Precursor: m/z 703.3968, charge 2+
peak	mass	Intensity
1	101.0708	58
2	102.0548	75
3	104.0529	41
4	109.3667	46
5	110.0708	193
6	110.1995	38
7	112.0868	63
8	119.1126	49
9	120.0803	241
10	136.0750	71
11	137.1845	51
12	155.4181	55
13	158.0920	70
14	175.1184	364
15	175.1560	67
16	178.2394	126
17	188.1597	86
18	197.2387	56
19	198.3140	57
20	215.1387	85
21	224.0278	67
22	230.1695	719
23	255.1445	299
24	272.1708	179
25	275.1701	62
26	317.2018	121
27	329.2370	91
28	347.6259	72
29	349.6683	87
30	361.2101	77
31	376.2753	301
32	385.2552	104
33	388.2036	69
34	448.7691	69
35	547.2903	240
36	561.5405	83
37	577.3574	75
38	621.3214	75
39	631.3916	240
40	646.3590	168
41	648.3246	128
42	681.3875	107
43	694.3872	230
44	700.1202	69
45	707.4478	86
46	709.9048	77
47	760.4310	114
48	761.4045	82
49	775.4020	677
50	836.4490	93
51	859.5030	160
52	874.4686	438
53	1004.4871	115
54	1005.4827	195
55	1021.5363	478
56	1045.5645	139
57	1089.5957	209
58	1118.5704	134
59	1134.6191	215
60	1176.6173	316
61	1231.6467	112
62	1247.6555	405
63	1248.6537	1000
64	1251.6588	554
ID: (tmt)-STEVEVFLPR - confident, 99%
Modified residues: a TMT 6/10/11-plex tag on the N-terminus; Chemical formula: C61[13C]4H105N14[15N]O19; Calculated mass: 1404.7816 Da; Share of listed intensity explained: 48%; Bonds covered: 8 of 9; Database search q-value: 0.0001; Residues the ladder does not order: T2-E3
Assigned peaks: 102.0548 = immonium E | 112.0868 = immonium R-NH3 | 120.0803 = immonium F | 158.0920 = y1-NH3 | 175.1184 = y1 | 230.1695 = cleaved tag | 255.1445 = y2-NH3 | 272.1708 = y2 | 317.2018 = b1 | 385.2552 = y3 | 547.2903 = b3 | 631.3916 = y5 | 646.3590 = b4 | 694.3872 = parent-H2O 2+ | 760.4310 = y6 | 775.4020 = b5 | 859.5030 = y7 | 874.4686 = b6 | 1021.5363 = b7 | 1089.5957 = y9 | 1134.6191 = b8

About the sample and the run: Sample origin: Felis catus. Conditions of this sample: material: kidney medulla. enzyme=trypsin. The instrument in this experiment was Orbitrap Fusion Lumos.